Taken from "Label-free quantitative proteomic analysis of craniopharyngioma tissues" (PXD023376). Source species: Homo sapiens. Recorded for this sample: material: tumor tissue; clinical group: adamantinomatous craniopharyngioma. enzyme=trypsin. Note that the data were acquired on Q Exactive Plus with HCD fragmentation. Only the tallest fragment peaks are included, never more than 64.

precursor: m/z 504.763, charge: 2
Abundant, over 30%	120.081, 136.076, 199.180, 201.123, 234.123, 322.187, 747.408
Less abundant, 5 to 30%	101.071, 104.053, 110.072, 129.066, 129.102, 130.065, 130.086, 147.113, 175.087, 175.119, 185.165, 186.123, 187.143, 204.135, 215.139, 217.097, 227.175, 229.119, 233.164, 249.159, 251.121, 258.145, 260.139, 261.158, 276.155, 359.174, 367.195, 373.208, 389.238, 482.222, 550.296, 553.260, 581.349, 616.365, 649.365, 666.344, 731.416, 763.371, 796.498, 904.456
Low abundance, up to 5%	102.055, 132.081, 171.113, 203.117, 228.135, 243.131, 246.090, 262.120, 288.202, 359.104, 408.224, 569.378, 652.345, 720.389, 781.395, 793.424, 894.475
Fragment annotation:
imm. E: 102.06
imm. M: 104.05
imm. F: 120.08
y1-18: 129.10
y1-17: 130.09
y1: 147.11
a2: 234.12
y2-18: 258.15
b2: 262.12
y2: 276.16
internal MNI: 359.17
y3: 389.24
y5: 616.37
y6: 747.41
y7: 894.48
Best hit: NFMNILEK 0.99
Share of listed intensity explained: 36% | Cleavages seen: 6 of 7 | Protein: F-box only protein 32 (FBXO32, Q969P5) | Taxon: Homo sapiens | Measured neutral mass: 1007.511 Da